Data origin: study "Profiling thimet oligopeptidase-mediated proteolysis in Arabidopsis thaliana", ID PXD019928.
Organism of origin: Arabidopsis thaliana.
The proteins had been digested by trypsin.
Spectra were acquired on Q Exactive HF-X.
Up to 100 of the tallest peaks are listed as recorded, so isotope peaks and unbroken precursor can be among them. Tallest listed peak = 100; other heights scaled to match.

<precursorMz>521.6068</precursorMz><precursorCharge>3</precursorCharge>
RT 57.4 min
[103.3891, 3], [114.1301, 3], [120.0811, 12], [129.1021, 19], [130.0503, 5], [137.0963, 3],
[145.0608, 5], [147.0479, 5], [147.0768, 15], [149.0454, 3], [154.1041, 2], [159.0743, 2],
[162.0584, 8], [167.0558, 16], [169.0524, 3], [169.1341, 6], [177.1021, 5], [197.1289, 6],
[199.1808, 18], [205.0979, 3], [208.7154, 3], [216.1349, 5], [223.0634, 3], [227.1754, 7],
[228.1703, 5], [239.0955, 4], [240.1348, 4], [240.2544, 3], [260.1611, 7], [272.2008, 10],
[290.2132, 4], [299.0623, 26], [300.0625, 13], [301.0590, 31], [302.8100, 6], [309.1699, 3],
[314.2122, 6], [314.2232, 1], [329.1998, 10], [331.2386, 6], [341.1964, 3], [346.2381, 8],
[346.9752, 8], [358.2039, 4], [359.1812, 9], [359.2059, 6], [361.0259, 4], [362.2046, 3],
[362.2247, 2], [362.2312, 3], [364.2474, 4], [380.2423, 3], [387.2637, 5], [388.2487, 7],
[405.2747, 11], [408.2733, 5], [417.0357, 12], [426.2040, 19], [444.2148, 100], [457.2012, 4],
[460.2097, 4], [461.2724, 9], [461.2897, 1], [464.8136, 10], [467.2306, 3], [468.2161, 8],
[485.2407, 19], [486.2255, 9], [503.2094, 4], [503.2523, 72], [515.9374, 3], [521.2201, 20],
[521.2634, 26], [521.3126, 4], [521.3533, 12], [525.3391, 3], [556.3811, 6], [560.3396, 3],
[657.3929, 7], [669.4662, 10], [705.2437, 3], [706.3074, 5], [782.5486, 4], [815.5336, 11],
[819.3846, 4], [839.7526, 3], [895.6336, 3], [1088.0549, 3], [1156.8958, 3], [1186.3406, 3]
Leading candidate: GFEKEDLSPVVKTN - fairly confident
PTMs: none; Explained intensity: 8%; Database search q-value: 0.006; Precursor neutral mass: 1561.799 Da; Residues the ladder does not order: G1-F2, E3-D6, K12-N14
Fragment ions:
120.0811	imm(F)
329.1998	y6++
461.2724	y4
657.3929	y6
706.3074	b6
177.1021	a2
819.3846	b7
362.2046	y3
560.3396	y5
515.9374	prec-NH3+++
205.0979	b2